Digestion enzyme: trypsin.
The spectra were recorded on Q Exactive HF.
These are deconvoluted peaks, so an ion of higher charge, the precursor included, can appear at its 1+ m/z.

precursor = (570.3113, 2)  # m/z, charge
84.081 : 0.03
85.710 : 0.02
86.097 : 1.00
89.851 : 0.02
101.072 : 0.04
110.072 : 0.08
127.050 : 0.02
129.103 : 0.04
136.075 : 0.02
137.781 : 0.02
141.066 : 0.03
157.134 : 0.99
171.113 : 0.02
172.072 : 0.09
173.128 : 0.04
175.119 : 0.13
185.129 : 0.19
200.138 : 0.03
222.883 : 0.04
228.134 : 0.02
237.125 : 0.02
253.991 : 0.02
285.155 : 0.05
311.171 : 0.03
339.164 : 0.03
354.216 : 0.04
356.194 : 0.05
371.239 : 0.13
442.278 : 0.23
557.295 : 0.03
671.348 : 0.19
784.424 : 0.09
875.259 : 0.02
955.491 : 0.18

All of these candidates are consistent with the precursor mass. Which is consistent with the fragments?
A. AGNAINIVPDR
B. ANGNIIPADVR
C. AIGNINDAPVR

C, which is AIGNINDAPVR. For the b and y ions, the match counts are 1 for A, 2 for B and 9 for C.

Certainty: 99%
Peak assignments:
- 175.12: y1
- 371.24: y3
- 442.28: y4
- 557.30: y5
- 671.35: y6
- 784.42: y7
- 955.49: y9
- 185.13: b2
- 356.19: b4
- 354.22: y3-NH3
- 339.16: b4-NH3
- 157.13: a2
- 171.11: int IG
- 172.07: int GN
- 200.14: int NI-CO
- 228.13: int NI
- 285.16: int IGN
- 86.10: imm L/I